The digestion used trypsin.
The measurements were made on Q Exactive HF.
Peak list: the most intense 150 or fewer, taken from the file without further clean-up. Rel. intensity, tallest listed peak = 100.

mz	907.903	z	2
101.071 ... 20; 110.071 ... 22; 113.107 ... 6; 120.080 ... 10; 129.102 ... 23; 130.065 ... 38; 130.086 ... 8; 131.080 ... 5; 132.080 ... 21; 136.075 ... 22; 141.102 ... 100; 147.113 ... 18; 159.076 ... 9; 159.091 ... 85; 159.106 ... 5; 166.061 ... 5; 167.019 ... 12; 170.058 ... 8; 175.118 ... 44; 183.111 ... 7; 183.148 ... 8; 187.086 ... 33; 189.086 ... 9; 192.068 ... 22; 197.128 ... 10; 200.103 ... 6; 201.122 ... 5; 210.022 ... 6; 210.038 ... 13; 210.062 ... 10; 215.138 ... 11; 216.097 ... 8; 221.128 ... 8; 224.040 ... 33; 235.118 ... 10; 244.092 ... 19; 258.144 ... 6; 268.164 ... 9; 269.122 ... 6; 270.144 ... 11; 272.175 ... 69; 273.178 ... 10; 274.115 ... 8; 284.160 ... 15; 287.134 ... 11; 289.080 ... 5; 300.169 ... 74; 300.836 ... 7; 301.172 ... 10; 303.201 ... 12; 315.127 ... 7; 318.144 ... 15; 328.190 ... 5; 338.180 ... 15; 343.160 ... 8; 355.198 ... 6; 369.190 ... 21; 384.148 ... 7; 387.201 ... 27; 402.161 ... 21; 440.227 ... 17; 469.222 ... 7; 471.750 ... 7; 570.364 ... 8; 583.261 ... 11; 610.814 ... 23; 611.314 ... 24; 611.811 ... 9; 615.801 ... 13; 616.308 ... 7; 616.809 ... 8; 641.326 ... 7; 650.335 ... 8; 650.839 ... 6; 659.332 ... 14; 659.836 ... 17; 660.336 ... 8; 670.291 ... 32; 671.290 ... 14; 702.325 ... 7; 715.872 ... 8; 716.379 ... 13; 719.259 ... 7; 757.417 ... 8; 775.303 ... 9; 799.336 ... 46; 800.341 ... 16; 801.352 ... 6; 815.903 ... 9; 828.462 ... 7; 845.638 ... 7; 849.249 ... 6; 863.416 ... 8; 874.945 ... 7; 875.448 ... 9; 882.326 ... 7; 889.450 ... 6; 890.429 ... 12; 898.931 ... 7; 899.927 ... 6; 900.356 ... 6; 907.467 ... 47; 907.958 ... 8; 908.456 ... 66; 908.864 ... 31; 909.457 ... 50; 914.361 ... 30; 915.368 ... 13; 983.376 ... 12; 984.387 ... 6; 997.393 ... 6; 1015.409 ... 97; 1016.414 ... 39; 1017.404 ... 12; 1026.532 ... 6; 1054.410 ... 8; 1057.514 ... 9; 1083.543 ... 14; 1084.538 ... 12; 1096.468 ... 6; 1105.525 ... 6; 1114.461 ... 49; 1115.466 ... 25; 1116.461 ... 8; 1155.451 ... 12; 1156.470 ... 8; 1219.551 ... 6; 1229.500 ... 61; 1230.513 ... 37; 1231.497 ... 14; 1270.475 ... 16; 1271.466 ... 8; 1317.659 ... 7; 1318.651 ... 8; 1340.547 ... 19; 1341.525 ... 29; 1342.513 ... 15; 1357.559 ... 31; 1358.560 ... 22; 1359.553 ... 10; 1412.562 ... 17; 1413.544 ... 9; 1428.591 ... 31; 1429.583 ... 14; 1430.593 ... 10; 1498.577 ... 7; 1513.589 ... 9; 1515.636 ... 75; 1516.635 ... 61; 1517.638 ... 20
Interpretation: LWSAQDVTDESNMYR
Reliability: high
Share of listed intensity explained: 47% | Bonds covered: 12 of 14 | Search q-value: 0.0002
Assigned peaks: 1015.41 (y8) | 159.09 (immonium W) | 1515.64 (y13) | 300.17 (b2) | 272.18 (a2) | 1516.64 (y13 M+1) | 1229.50 (y10) | 799.34 (y6) | 175.12 (y1) | 1016.41 (y8 M+1) | 1230.51 (y10 M+1) | 670.29 (y5) | 1357.56 (y11) | 1428.59 (y12) | 914.36 (y7) | 387.20 (b3) | 1358.56 (y11 M+1) | 136.08 (immonium Y) | 369.19 (b3-H2O) | 402.16 (int SAQD) | 101.07 (immonium Q) | 1517.64 (y13 M+2) | 244.09 (int QD) | 1340.55 (y11-NH3) | 440.23 (b4-H2O) | 800.34 (y6 M+1) | 338.18 (y2) | 671.29 (y5 M+1) | 1429.58 (y12 M+1) | 915.37 (y7 M+1) | 583.26 (y4) | 287.13 (int SAQ) | 1430.59 (y12 M+2) | 273.18 (a2 M+1) | 1359.55 (y11 M+2) | 301.17 (b2 M+1) | 159.08 (int SA) | 274.12 (int WS) | 343.16 (int QDV) | 216.10 (int QD-CO) | 469.22 (y3) | 315.13 (int AQD) | 183.11 (int VT-H2O) | 200.10 (int AQ) | 269.12 (int SAQ-H2O) | 1096.47 (y9-H2O) | 997.39 (y8-H2O) | 801.35 (y6 M+2) | 131.08 (int SA-CO) | 201.12 (int VT)